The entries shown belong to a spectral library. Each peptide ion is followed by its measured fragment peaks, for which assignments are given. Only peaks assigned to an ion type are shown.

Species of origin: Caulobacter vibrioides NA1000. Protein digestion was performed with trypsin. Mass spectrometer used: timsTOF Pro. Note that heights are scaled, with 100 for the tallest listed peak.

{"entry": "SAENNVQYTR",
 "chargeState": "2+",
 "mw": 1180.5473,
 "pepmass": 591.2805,
 "m_z": [567.286, 780.400, 894.435, 666.358, 439.229, 582.269, 499.177, 1006.444, 877.412, 439.215, 598.254, 1023.496, 402.160, 516.196, 276.168, 358.135, 547.765, 587.280, 615.275, 382.188, 512.241, 447.728, 288.114],
 "y": [100, 62, 60, 60, 45, 28, 22, 20, 19, 18, 15, 15, 14, 12, 11, 11, 10, 8, 8, 8, 8, 8, 7],
 "annotation": ["y4", "y6", "y7", "y5", "y3", "prec-H2O++", "b5-NH3", "y8-NH3", "y7-NH3", "y7-NH3++", "b6-NH3", "y8", "b4", "b5", "y2", "int(ENN)", "y9++", "a6", "b6", "y6-NH3++", "y8++", "y7++", "b3"]}
Match probability: 0.99

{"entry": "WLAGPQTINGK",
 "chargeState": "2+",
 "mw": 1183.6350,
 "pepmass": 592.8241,
 "m_z": [885.479, 272.175, 814.440, 757.419, 354.180, 300.167, 998.561, 300.174, 318.174, 532.313, 371.204, 283.142, 370.699, 867.485, 301.152, 428.225, 583.827, 443.245, 499.785, 321.678, 660.371],
 "y": [100, 43, 38, 34, 20, 20, 15, 12, 11, 9, 8, 7, 5, 4, 4, 4, 4, 4, 3, 3, 3],
 "annotation": ["y9", "a2", "y8", "y7", "int(AGPQ)", "y3-H2O", "y10", "b2", "y3", "y5", "b3", "int(GPQ)", "y7-NH3++", "b8", "y3-NH3", "b4", "prec-H2O++", "y9++", "y10++", "y6-H2O++", "y6"]}
Match probability: 0.99

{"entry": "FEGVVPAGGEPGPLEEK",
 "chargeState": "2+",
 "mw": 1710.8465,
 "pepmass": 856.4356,
 "m_z": [1180.585, 1711.855, 532.276, 433.207, 504.281, 1279.651, 405.213, 334.140, 769.410, 943.454, 385.207, 277.118, 1012.500, 514.265, 286.138, 757.388, 412.180, 1435.748, 249.120, 1083.533, 629.330, 955.480, 898.450, 700.368, 1564.786, 1162.578, 601.333, 1261.639],
 "y": [100, 61, 54, 42, 31, 25, 19, 16, 14, 7, 7, 6, 4, 4, 3, 3, 3, 3, 2, 2, 2, 2, 2, 2, 2, 1, 1, 1],
 "annotation": ["y12", "prec", "b5", "b4", "a5", "y13", "a4", "b3", "y7", "b10", "int(EGVV)", "b2", "y10", "b5-H2O", "int(EGV)", "b8", "int(PAGGE)", "y15", "a2", "y11", "b6", "y9", "y8", "b7", "y16", "y12-H2O", "a6", "y13-H2O"]}
Match probability: 0.99

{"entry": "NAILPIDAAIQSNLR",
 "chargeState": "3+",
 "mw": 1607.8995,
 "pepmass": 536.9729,
 "m_z": [617.336, 489.277, 987.517, 730.418, 801.455, 737.417, 879.496, 412.249, 326.172, 599.336, 299.172, 468.245, 509.308, 872.507, 808.449, 600.301, 590.811, 298.210, 784.422, 385.221, 395.230, 402.249],
 "y": [100, 61, 54, 44, 30, 28, 25, 22, 21, 21, 19, 18, 18, 16, 13, 12, 12, 11, 10, 10, 9, 6],
 "annotation": ["y5", "y4", "y9", "y6", "y7", "b7", "b9", "b4", "int(PID)", "y11++", "b3", "int(PIDAA)", "b5", "y8", "b8", "y5-NH3", "y11-NH3++", "int(AIL)", "y7-NH3", "y3-NH3", "b4-NH3", "y3"]}
Match probability: 0.99

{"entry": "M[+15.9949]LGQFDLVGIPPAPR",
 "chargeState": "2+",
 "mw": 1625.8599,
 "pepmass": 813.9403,
 "m_z": [537.316, 1090.559, 272.174, 920.453, 593.276, 919.574, 903.444, 803.372, 575.265, 1072.567, 650.405, 1181.673],
 "y": [100, 22, 17, 16, 15, 15, 11, 9, 7, 5, 5, 5],
 "annotation": ["y5", "b10", "y2", "b8", "b5", "y9", "b8-NH3", "b7-H2O", "b5-H2O", "b10-H2O", "y6", "y11"]}
Match probability: 0.99